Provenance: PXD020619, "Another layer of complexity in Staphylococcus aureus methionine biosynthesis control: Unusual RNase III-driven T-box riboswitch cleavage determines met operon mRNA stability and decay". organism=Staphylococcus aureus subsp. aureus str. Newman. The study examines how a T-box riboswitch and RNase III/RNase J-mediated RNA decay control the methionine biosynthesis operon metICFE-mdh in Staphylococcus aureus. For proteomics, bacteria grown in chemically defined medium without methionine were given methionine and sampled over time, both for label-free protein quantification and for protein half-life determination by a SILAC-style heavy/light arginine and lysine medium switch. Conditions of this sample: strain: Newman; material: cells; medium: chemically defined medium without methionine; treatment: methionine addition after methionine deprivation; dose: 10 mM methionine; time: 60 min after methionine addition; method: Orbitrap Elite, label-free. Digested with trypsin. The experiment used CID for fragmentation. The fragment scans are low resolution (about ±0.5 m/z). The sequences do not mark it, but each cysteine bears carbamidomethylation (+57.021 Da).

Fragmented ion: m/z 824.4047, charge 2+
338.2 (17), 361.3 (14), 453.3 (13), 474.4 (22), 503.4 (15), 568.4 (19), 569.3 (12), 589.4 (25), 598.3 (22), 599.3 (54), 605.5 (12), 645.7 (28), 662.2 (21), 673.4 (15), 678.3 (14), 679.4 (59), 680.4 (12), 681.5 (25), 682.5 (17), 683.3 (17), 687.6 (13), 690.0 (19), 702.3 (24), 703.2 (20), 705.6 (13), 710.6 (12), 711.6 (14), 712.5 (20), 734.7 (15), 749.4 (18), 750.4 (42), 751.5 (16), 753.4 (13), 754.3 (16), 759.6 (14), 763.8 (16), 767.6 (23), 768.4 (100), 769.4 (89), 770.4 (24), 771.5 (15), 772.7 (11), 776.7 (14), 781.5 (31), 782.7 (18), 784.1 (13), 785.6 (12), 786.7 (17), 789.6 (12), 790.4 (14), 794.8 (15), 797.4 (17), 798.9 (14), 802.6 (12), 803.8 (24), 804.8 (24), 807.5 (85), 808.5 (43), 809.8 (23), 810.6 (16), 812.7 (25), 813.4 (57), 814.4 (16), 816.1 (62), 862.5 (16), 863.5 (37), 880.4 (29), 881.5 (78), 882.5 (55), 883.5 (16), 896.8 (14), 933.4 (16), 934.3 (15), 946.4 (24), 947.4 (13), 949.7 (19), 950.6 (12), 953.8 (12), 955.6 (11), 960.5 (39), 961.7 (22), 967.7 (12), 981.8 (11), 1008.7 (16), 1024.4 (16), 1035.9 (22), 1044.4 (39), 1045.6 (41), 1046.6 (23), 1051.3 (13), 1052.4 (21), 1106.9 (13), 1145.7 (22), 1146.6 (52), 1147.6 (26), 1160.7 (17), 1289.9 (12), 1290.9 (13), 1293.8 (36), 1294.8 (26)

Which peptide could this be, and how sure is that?
GGLQFTYISLDDYR (0.99)

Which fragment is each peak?
y(6) 768.4, y(7) 881.5, y(7) isotope 882.5, b(7)-NH3 or y(6)-H2O 750.4, y(8) 1044.4, b(8) 880.4, y(5) 681.5, y(12)++ or b(7) 767.6, y(9) 1145.7, y(4) 568.4, b(7)-H2O 749.4, y(2) or b(4)-H2O 338.2, b(8)-H2O 862.5, b(5) 503.4, y(3) 453.3, b(9) 967.7

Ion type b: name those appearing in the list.
b5, b8 and b9.

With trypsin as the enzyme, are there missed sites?
No site was missed.

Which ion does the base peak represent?
For m/z 768.4, the assignment is y(6): the last 6 residues (SLDDYR), charge 1+.

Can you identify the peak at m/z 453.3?
mz=453.3; ion=y(3); description=the last 3 residues (DYR), charge 1+